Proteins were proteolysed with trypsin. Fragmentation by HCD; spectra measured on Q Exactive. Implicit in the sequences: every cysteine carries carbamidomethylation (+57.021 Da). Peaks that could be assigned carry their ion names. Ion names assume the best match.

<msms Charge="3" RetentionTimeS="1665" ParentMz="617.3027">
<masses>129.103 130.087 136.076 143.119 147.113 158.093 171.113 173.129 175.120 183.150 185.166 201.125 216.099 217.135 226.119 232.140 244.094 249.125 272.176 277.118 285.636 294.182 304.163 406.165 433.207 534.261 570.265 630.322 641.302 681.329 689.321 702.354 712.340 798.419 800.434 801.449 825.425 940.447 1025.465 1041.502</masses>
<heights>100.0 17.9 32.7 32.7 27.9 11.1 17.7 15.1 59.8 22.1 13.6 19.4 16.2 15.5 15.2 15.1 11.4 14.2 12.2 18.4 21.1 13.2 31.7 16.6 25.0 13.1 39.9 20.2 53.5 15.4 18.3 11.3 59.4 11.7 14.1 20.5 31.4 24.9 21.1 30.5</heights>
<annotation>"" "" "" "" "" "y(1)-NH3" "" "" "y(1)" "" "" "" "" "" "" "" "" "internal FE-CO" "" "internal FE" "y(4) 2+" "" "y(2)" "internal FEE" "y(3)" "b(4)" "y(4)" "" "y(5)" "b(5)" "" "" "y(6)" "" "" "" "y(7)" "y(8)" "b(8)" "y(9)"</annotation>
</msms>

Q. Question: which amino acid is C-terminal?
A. Arginine (R)

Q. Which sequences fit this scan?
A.
1. KFEEFQTDLAAHEER [0.99]

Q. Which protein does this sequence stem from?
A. Spectrin alpha chain, non-erythrocytic 1 (Sptan1, P16086, Rattus norvegicus), residues 190 to 204; it is shared, with other genes numbering 3.

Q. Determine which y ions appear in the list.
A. y1, y2, y3, y4, y5, y6, y7, y8 and y9.

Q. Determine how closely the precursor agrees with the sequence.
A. A theoretical m/z of 617.2954 puts the error at +11.9 ppm.

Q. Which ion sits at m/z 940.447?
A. The annotation at m/z 940.447 is y(8), which stands for the last 8 residues (DLAAHEER), charge 1+.